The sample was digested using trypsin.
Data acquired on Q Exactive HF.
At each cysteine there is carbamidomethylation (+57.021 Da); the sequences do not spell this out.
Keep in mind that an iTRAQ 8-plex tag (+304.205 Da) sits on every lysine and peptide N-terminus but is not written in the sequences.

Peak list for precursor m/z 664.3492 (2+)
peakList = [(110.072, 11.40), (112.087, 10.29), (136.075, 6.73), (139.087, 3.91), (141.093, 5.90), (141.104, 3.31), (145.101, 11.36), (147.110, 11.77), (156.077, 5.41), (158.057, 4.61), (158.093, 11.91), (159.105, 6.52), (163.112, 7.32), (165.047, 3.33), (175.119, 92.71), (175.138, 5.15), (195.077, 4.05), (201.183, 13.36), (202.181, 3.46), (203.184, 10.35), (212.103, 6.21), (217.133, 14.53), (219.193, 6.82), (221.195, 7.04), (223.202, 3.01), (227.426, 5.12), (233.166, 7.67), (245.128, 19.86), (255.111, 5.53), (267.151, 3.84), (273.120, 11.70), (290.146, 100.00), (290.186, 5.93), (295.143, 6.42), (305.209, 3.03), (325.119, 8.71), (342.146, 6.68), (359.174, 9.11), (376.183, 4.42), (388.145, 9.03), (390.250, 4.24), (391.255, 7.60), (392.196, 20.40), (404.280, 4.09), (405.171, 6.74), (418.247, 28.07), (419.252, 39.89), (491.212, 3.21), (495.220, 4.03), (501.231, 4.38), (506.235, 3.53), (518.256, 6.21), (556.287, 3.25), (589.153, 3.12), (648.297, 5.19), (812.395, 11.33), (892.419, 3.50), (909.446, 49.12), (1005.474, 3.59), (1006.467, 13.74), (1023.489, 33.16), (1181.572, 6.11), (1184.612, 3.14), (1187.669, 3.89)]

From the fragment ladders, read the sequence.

Given a precursor m/z of 664.3492 and a charge of 2+, the neutral mass equals 1326.684 Da.

y fragments, read from the C-terminus, starting with one water and one proton (19.018):
y1 175.119: +156.101 = R
y2 290.146: +115.027 = D
y3 405.171: +115.025 = D
y4 518.256: +113.085 = L/I
y6 812.395: +294.139 = perhaps F + F
y7 909.446: +97.051 = P
Last y ion to MH+: 418.25 = N with the terminal +304.21

These steps get as far as NP[294.139]LDDR, leaving the gaps open. Each L may be isoleucine.

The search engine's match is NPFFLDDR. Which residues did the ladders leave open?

294.139 Da is FF, whose residues add up to 294.137.
Peptide mass: 1326.688 Da (calculated).

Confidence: 99%
Interpreted peaks: 175.119 (y1 +R); 290.146 (y2 +D); 405.171 (y3 +D); 518.256 (y4 +L); 812.395 (y6 +FF); 909.446 (y7 +P); 419.252 (b1 +N); 158.093 (y1-17); 273.120 (y2-17); 388.145 (y3-17); 501.231 (y4-17); 648.297 (y5-17); 892.419 (y7-17); 217.133 (internal PF-28); 245.128 (internal PF); 267.151 (internal FF-28); 295.143 (internal FF); 392.196 (internal PFF); 491.212 (internal FLDD); 112.087 (imm R-17)